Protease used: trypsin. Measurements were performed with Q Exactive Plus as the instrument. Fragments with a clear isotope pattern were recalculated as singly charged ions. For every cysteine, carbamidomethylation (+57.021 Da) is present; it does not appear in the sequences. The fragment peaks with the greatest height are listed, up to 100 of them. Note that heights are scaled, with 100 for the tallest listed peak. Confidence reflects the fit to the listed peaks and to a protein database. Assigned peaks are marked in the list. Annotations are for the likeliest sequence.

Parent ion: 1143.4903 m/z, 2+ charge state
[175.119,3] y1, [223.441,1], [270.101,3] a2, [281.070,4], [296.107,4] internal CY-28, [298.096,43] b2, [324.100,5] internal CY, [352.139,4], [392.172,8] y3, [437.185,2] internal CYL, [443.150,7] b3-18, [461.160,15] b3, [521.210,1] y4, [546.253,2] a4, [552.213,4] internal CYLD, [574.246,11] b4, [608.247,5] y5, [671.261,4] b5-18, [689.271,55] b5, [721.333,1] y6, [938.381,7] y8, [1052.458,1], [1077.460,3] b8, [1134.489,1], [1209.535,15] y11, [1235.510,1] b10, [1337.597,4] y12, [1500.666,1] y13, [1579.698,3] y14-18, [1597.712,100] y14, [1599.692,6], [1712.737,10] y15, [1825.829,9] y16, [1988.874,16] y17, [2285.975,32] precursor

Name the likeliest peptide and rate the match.
HCYLDPYQGTLGCLSEGCR [secure, 99%]

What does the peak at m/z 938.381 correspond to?
Identity of m/z 938.381: y8 - the last 8 residues (GCLSEGCR), charge 1+.

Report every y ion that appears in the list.
y1, y3, y4, y5, y6, y8, y11, y12, y13, y14, y15, y16 and y17.

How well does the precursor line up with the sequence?
The mass error is -0.1 ppm, as the calculated m/z is 1143.4905.

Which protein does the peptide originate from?
Phosphoribosylformylglycinamidine synthase subunit PurL (purL, A0A060HNR8), residues 460 to 478.